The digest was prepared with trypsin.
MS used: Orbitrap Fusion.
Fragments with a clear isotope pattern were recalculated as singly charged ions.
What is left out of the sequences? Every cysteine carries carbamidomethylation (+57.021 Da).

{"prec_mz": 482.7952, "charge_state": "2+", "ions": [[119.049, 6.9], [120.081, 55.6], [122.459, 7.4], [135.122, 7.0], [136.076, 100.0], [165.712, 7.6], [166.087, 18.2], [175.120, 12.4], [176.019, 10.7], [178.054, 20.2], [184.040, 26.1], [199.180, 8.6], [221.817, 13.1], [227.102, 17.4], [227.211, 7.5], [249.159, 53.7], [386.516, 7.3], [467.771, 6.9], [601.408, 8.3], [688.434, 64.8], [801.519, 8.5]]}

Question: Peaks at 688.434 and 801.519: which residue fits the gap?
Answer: They sit 113.085 apart, and that matches leucine or isoleucine (L/I) (residue mass 113.084).

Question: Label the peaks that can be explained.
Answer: 175.120 y(1) +R; 601.408 y(5); 688.434 y(6) +S; 801.519 y(7) +L; 249.159 a(2); 136.076 Imm-Y

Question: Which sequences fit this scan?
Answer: YLSLISLR
Probability correct: 98%

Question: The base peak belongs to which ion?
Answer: The ion Imm-Y gives the peak at m/z 136.076; it corresponds to the immonium ion of tyrosine.

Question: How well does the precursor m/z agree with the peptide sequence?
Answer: Calc. m/z 482.7949, error +0.5 ppm.